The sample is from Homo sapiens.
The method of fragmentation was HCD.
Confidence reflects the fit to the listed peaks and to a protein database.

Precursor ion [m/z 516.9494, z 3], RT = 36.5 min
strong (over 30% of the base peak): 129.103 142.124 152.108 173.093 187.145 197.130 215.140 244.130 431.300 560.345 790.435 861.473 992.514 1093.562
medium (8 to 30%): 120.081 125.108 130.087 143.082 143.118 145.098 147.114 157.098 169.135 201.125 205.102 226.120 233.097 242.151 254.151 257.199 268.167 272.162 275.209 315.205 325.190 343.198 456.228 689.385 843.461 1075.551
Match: LTAAVTMATEEGVKK, high, 99%
PTMs: none
Calculated mass: 1547.8229 Da
Matched intensity: 78%
Cleavages seen: 10 of 14
Protein's organism: Homo sapiens
Measured neutral mass: 1547.826 Da
Stretches of unproven order: L1-T2, A3-V5, G12-V13
Labelled peaks: 129.103 = y1-H2O, 130.087 = y1-NH3, 143.082 = int. AA, 145.098 = int. TA-CO, 147.114 = y1, 157.098 = int. GV, 173.093 = int. TA, 187.145 = a2, 197.130 = b2-H2O, 201.125 = int. VT, 205.102 = int. TM-CO, 215.140 = b2, 226.120 = int. TAA-H2O, 233.097 = int. TM, 242.151 = int. AAV, 244.130 = int. TAA, 257.199 = y2-H2O, 268.167 = b3-H2O, 272.162 = y5-NH3 2+, 275.209 = y2, 343.198 = int. TAAV, 431.300 = y4, 560.345 = y5, 689.385 = y6, 790.435 = y7, 843.461 = y8-H2O, 861.473 = y8, 992.514 = y9, 1075.551 = y10-H2O, 1093.562 = y10